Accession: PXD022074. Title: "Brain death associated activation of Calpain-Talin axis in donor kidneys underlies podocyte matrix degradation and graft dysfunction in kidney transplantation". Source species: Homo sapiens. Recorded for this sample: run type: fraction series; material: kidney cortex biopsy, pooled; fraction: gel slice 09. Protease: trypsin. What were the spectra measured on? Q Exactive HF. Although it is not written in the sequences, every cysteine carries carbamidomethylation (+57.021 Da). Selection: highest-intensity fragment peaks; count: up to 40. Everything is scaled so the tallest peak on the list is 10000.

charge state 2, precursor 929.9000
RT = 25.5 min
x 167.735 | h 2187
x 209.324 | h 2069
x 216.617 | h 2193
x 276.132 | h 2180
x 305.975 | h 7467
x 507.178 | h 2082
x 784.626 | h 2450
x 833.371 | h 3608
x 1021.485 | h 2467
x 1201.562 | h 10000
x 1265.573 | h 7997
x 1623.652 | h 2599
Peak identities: 1021.485: y9 | 1265.573: y11 | 507.178: b5
What it could be:
* SGSM[Oxidation]QSPM[Oxidation]SSQDTSQLR | tentative, 60%